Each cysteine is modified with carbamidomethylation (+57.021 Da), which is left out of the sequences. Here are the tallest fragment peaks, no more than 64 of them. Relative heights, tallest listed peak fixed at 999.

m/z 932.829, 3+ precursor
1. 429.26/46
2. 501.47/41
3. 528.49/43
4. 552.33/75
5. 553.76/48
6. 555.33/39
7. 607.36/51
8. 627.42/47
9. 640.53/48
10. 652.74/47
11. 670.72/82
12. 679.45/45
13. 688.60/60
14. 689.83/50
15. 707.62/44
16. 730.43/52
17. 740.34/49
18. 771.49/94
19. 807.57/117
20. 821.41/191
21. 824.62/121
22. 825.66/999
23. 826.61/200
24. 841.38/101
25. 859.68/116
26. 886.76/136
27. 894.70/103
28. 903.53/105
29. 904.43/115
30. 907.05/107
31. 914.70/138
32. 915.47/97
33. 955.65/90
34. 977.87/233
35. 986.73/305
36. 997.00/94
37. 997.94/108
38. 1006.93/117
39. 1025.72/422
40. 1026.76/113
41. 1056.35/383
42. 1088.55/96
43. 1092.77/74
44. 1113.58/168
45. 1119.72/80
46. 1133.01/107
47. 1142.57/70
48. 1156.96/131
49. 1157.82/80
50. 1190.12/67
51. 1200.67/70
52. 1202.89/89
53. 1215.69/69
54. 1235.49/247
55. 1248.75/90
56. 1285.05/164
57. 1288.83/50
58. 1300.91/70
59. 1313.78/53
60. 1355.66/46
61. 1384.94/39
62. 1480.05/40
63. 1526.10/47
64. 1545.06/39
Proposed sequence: LDVDENPSTAAK(+8)YEVMSIPTLIVFK(+8)
Match confidence: high, 90%
Modifications: a heavy SILAC label on K12 and a heavy SILAC label on K25; Chemical formula: C114[13C]12H202N24[15N]4O40S; Theoretical neutral mass: 2795.4638 Da; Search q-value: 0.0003; Neutral mass: 2795.465 Da
Peaks accounted for: 627.42 (y5), 771.49 (b14++), 807.57 (y7-H2O), 825.66 (y7), 826.61 (y7 isotope), 886.76 (b16++), 986.73 (b18++), 1025.72 (y9), 1026.76 (y9 isotope), 1056.35 (y19++), 1113.58 (b11), 1156.96 (y10), 1157.82 (y10 isotope), 1235.49 (y22++), 1285.05 (y23++), 1384.94 (y12)

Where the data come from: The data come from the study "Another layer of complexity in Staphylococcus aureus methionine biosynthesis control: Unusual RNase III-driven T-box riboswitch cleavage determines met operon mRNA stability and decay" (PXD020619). Sample origin: Staphylococcus aureus subsp. aureus str. Newman. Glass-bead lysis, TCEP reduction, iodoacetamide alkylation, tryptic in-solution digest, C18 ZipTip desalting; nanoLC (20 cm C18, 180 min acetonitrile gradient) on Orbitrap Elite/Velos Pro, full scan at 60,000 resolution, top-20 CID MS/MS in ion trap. The sample: strain: Newman; material: cells; medium: chemically defined medium without methionine; treatment: methionine addition after methionine deprivation; dose: 10 mM methionine. Proteolytic enzyme: trypsin. Fragment m/z values are accurate only to about 0.5.